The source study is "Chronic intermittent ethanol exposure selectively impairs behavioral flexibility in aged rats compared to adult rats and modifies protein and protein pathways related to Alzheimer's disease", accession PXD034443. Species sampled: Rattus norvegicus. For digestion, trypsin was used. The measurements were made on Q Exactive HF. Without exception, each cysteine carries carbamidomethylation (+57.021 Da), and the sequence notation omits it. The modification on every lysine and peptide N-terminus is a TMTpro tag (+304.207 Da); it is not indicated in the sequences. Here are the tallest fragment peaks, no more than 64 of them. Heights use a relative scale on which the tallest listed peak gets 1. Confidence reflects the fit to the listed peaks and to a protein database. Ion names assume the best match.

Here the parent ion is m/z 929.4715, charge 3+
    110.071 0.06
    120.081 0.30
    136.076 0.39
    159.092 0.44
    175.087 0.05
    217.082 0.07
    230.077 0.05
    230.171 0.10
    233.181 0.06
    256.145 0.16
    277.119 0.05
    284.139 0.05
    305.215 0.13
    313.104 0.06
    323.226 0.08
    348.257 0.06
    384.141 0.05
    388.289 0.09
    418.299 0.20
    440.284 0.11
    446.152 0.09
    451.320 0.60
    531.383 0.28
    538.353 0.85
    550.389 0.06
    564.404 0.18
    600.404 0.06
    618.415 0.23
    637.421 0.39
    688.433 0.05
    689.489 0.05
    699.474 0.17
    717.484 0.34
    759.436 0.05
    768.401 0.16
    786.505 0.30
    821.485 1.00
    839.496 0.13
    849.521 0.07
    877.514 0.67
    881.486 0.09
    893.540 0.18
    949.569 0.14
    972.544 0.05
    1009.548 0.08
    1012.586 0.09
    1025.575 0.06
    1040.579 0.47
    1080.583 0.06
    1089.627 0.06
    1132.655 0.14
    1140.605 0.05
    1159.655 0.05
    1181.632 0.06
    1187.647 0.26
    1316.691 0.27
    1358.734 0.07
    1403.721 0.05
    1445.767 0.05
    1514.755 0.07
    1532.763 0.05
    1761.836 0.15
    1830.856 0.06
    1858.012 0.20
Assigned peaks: 451.320: y1 +K | 538.353: y2 +S | 637.421: y3 +V | 839.496: y4 +W(+15.99) | 1025.575: y5 +W | 1140.605: y6 +D | 418.299: b1 +L | 531.383: b2 +I | 618.415: b3 +S | 717.484: b4 +V | 877.514: b5 +C | 1040.579: b6 +Y | 1187.647: b7 +F | 1316.691: b8 +E | 1403.721: b9 +S | 1532.763: b10 +E | 1761.836: b12 +ND | 821.485: y4-H2O | 600.404: b3-H2O | 699.474: b4-H2O | 1514.755: b10-H2O | 689.489: a4 | 849.521: a5 | 1012.586: a6 | 1159.655: a7 | 217.082: internal ES | 230.077: internal ND | 277.119: internal FE | 446.152: internal SEND | 120.081: F immonium | 136.076: Y immonium | 159.092: W immonium | 305.215: cleaved tag
Sequence: LISVCYFESENDWW(+15.99)VSK
Chance of being right: 0.90
Runners-up: none in contention
Modifications: oxidation on W14
Precursor mass error: +0.3 ppm
From protein: Actin-related protein 2/3 complex subunit 1A (Arpc1a, Q99PD4)
Protein positions: 119-135
Species: Rattus norvegicus
Stretches of unproven order: none